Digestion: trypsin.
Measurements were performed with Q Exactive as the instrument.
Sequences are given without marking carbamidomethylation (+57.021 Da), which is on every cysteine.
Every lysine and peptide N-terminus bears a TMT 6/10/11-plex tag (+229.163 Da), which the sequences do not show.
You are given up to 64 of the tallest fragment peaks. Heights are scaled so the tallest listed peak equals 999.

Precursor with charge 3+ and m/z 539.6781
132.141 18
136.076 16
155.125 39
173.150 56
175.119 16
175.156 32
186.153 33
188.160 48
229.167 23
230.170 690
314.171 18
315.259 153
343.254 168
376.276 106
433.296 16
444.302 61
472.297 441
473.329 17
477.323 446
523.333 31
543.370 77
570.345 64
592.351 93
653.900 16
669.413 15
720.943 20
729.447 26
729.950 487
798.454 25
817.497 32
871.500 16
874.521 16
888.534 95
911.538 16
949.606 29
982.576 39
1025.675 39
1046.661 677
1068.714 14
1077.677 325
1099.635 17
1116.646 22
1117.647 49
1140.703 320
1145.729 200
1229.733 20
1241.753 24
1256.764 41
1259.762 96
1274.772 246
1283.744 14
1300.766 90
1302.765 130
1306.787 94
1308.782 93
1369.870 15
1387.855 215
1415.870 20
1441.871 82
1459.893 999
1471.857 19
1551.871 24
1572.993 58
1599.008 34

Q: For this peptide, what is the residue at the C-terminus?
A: Residue: lysine (K).

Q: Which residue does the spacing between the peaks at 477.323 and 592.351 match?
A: The spacing of 115.028 matches aspartate (D), whose residue mass is 115.027.

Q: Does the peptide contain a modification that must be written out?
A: No, none to report.

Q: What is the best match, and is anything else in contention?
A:
  IEVPKDTK (prob. 99%)

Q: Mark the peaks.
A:
376.276  y(1)
477.323  y(2)
592.351  y(3)
949.606  y(4)
1046.661  y(5)
1145.729  y(6)
1274.772  y(7)
343.254  b(1)
472.297  b(2)
1025.675  b(5)
1140.703  b(6)
1241.753  b(7)
1256.764  y(7)-18
315.259  a(1)
444.302  a(2)
543.370  a(3)
570.345  internal PKD
669.413  internal VPKD
230.170  intact tag

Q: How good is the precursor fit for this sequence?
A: The m/z should be 539.6779 in theory, so the error is +0.4 ppm.